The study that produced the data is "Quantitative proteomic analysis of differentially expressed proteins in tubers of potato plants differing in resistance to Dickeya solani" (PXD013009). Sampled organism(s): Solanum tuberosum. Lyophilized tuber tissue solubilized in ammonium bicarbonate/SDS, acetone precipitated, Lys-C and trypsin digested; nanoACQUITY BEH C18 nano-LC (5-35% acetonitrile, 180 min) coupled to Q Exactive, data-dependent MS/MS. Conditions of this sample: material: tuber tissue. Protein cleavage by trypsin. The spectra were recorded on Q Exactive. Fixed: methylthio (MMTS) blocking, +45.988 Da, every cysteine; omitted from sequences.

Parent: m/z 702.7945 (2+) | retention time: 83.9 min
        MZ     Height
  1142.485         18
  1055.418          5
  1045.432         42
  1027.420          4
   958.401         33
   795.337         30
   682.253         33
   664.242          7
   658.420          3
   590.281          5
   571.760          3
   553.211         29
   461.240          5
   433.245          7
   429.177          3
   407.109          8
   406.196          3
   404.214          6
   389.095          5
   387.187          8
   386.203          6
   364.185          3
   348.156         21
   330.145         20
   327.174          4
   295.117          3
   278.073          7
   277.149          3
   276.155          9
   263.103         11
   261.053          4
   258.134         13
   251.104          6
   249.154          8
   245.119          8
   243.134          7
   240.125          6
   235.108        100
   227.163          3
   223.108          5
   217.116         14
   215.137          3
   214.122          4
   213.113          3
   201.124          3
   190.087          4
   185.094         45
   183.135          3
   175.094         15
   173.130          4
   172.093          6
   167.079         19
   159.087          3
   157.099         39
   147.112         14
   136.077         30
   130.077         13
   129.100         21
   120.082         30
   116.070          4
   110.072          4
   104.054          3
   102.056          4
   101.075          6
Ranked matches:
  DFPSYIECQEK	99%
Mods: only the fixed ones; Formula: C61H89N13O21S2; Calculated monoisotopic mass: 1403.5737 Da; Error: +0.5 ppm; Bonds covered: 9 of 10
Labelled peaks: 147.112: y1 | 276.155: y2 | 404.214: y3 | 553.211: y4 | 682.253: y5 | 795.337: y6 | 958.401: y7 | 1045.432: y8 | 1142.485: y9 | 263.103: b2 | 386.203: y3-H2O | 387.187: y3-NH3 | 664.242: y5-H2O | 1027.420: y8-H2O | 429.177: b4-H2O | 235.108: a2 | 185.094: int. PS | 223.108: int. SY-CO | 243.134: int. IE | 251.104: int. SY | 330.145: int. PSY-H2O | 348.156: int. PSY | 364.185: int. SYI | 406.196: int. YIE | 461.240: int. PSYI | 590.281: int. PSYIE | 102.056: Imm-E | 120.082: Imm-F | 136.077: Imm-Y